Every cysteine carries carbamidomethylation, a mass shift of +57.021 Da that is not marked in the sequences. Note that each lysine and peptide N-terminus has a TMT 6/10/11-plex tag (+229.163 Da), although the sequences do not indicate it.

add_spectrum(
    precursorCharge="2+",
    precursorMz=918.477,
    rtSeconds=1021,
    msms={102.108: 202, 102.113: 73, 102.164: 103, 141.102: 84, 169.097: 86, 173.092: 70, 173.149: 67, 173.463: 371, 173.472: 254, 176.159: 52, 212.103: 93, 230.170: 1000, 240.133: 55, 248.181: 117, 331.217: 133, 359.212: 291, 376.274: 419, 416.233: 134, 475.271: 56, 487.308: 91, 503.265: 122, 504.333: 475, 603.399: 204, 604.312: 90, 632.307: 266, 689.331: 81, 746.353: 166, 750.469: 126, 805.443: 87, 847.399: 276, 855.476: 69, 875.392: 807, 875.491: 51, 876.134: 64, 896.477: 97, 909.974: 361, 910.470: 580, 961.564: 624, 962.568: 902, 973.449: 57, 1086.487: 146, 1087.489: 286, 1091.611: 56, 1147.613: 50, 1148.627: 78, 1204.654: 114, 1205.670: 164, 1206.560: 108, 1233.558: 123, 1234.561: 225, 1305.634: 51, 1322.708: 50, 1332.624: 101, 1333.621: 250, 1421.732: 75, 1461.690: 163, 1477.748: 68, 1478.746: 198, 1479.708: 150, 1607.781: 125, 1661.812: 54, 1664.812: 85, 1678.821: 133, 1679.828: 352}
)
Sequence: EGSEGGEPNFVQK
Conf.: high, 99%
PTMs: only the fixed ones
Elemental formula: C74[13C]8H128N18[15N]2O27
Backbone bonds with an ion: 11 of 12
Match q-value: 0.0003
Stretches of unproven order: P8-N9
Peak labels: 230.170 whole tag; 331.217 a1; 359.212 b1; 376.274 y1; 416.233 b2; 475.271 a3; 487.308 y2-NH3; 503.265 b3; 504.333 y2; 603.399 y3; 604.312 a4; 632.307 b4; 689.331 b5; 746.353 b6; 750.469 y4; 847.399 a7; 875.392 b7; 961.564 y6; 1086.487 b9; 1204.654 y9; 1233.558 b10; 1332.624 b11; 1477.748 y12

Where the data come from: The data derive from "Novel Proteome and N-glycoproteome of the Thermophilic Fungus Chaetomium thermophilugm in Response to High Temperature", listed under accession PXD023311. The sample analysed here came from Thermochaetoides thermophila. Conditions of this sample: strain: CGMCC 3.17990; material: mycelium; medium: CCM medium; time: 3 days growth; temperature: 30, 50 and 55 °C mixed in one TMT set; fraction: 4. Protease for the digest: trypsin. Mass spectrometer Q Exactive Plus, fragmentation HCD.